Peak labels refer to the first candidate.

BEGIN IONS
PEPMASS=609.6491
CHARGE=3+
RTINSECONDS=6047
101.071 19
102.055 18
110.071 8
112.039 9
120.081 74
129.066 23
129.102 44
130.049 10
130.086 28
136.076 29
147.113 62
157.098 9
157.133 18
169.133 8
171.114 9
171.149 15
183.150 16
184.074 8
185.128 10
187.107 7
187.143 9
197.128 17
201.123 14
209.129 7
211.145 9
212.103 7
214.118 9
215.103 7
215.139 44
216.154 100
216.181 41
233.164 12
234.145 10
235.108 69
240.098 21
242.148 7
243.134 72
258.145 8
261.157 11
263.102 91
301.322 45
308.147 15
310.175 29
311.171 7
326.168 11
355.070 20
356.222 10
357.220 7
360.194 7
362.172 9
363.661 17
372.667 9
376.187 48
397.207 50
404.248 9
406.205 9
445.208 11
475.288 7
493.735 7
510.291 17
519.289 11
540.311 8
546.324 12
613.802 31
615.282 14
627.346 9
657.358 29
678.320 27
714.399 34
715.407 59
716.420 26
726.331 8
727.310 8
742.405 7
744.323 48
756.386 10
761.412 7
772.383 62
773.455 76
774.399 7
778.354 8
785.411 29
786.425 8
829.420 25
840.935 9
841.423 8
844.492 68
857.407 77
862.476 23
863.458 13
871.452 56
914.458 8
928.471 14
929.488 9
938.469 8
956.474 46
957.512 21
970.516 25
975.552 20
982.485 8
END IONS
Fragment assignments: Q immonium (101.071), a1 (102.055), F immonium (120.081), y1-H2O (129.102), b1 (130.049), y1-NH3 (130.086), Y immonium (136.076), y1 (147.113), b2-H2O (240.098), b5²⁺ (308.147), y2 (310.175), int. VDF (362.172), b6-H2O²⁺ (363.661), b6²⁺ (372.667), y3 (397.207), y4 (510.291), b5 (615.282), y5 (657.358), b6 (744.323), y6 (772.383), y13²⁺ (785.411), y14-NH3²⁺ (840.935), b7 (857.407), y7 (871.452), b8-H2O (938.469), b8 (956.474), y8 (970.516)
Assignment: [Acetyl]-SQSNRELVVDFLSYK
Posterior probability: 0.99
Modified residues: acetylation on the N-terminus | Calculated mass: 1825.9210 Da | Bonds covered: 12 of 14 | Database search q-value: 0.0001 | Observed mass: 1825.925 Da
Probably co-isolated: DFLAGGIAAAVSK [z=2] - y2 (234.145), b2 (263.102), b3 (376.187), y4 (404.248), y5 (475.288), y6 (546.324)

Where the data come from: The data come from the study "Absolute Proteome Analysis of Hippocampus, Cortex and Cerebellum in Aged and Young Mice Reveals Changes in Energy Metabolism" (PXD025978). In terms of species, the sample is from Mus musculus. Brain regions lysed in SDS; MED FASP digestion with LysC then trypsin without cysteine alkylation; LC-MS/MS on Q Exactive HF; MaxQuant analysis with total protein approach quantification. The sample: strain: C57BL/10J; extract: SDS lysate, MED FASP LysC and trypsin digest. The proteins underwent trypsin digestion. Recorded with HCD fragmentation (instrument: Q Exactive HF).